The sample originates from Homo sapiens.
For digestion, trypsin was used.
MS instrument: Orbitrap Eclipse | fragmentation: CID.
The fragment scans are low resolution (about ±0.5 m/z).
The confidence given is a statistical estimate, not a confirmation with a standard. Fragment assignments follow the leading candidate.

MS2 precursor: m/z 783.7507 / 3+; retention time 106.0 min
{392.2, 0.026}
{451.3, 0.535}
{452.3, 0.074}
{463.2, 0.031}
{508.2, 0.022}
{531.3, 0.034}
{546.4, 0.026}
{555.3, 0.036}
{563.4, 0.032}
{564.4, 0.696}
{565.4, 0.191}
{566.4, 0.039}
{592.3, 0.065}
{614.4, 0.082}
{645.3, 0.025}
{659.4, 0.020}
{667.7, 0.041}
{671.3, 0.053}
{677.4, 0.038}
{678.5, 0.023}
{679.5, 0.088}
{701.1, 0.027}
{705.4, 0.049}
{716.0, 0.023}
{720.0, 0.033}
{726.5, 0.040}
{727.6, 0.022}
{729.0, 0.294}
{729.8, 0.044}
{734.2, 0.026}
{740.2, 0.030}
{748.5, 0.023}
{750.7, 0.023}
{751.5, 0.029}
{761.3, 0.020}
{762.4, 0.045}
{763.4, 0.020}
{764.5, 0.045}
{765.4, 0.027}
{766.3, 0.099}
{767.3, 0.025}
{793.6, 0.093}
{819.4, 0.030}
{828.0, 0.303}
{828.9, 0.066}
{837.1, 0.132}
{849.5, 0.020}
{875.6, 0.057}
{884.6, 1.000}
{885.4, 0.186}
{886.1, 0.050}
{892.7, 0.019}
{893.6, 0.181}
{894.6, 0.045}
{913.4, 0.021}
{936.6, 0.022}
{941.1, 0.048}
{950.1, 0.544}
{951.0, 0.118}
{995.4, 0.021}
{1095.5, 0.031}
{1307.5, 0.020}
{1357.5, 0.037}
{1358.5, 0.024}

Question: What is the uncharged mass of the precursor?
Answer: (m/z − 1.00728) × 3 = 2348.230 Da.

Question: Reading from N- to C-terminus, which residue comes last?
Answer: It is lysine (K).

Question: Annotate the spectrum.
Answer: y1 +K[TMTpro] (451.3); y2 +I (564.4); y3 +L (677.4); y4 +S (764.5); y5 +E (893.6); b1 +[TMTpro]-S (392.2); b2 +A (463.2); b3 +E (592.3); b4 +L (705.4); b5 +G (762.4); b6 +C[Trioxidation] (913.4); b10 (1357.5); b10^2 (679.5); b11^2 +V (729.0); b12^2 +E (793.6); b13^2 +S (837.1); b15^2 +LI (950.1); y2-H2O (546.4); y5-H2O (875.6); b13-H2O^2 (828.0); b14-H2O^2 (884.6); a6 (885.4); y1 13C (452.3); y2 13C (565.4); b5 13C (763.4); y4 13C (765.4); y5 13C (894.6); b10 13C (1358.5)

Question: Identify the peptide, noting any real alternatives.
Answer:
* [TMTpro]-SAELGC[Trioxidation]TVDEVESLIK[TMTpro], probability 90%

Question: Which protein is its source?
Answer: Spectrin beta chain, non-erythrocytic 2 (SPTBN2, O15020), residues 2038 to 2053.

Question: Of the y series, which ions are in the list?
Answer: y1, y2, y3, y4 and y5.

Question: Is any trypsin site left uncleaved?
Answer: Missed cleavages: none.